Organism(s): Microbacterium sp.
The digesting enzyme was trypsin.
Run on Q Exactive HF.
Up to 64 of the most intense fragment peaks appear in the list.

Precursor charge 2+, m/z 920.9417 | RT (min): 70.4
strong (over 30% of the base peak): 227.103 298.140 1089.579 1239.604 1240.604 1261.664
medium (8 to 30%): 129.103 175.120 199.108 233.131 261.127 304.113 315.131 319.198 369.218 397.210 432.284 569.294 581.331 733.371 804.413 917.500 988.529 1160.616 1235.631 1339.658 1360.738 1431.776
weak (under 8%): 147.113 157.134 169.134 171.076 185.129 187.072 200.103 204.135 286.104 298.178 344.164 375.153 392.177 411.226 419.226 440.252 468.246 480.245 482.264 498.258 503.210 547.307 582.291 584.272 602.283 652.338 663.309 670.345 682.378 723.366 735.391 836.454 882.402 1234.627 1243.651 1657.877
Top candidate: STDAQVPFLTQEAYDR
Posterior probability: 90%
Mods: none
Molecular formula: C80H121N21O29
Monoisotopic mass: 1839.8639 Da
Error: +2.7 ppm
Matched intensity: 13%
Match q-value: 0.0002
Order taken from the database: S1-D3, P7-L9, T10-D15
Matched peaks:
- y1 +R, 175.12
- y7, 882.40
- y10 +PFL, 1239.60
- b3 +STD, 304.11
- b4 +A, 375.15
- b5 +Q, 503.21
- b6 +V, 602.28
- b2-H2O, 171.08
- b3-H2O, 286.10
- b6-H2O, 584.27
Probable second peptide in the scan: LAPEAVTATALAGEDITAK (2+, m/z 921.50): y1 147.11, b2 185.13, y3 319.20, b4 411.23, y4 432.28, b5 482.26, y5 547.31, b6 581.33, b7 682.38, y7 733.37, y8 804.41, y9 917.50, y10 988.53, y11 1089.58, y12 1160.62, y13 1261.66, y14 1360.74, y15 1431.78, y17 1657.88